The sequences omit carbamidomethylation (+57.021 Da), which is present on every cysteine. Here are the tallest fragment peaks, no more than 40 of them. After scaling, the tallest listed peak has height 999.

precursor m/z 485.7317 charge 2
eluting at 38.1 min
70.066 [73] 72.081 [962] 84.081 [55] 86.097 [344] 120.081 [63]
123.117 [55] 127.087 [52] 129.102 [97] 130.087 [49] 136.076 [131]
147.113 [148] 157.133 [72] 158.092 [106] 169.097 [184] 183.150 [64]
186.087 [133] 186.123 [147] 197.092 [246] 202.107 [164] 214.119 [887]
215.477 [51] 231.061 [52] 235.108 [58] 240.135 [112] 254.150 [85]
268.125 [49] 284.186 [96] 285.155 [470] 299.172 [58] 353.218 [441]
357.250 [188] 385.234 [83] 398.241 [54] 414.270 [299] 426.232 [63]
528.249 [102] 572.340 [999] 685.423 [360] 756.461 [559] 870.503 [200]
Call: DDLVYM(+15.99)AK [probable, 90%]
Formula: C42H67N9O15S
Theoretical neutral mass: 969.4477 Da
Intensity explained: 23%
Bonds covered: 3 of 7
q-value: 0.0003
Precursor neutral mass: 969.449 Da
Labelled peaks: 72.081: imm. V, 86.097: imm. L/I, 147.113: y(1), 136.076: imm. Y, 528.249: y(4), 129.102: y(1)-18, 84.081: imm. K-17, 231.061: b(2), 130.087: y(1)-17
Looks chimeric with: VNAISAGPIK, 2+, precursor 485.29. Ions: 214.119: b(2), 285.155: b(3), 357.250: y(3), 398.241: b(4), 414.270: y(4), 572.340: y(6), 685.423: y(7), 756.461: y(8), 870.503: y(9)

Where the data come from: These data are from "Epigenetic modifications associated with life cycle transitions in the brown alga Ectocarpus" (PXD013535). The sample originates from Ectocarpus siliculosus. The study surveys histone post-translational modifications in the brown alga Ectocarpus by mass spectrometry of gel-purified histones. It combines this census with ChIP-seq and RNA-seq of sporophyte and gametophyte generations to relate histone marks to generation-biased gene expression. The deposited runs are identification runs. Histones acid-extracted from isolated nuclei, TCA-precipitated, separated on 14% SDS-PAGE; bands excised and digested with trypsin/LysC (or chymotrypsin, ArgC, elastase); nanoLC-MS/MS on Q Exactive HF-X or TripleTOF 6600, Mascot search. Cleavage enzyme: trypsin. Peptides were fragmented with HCD and the spectra were recorded on Q Exactive HF-X.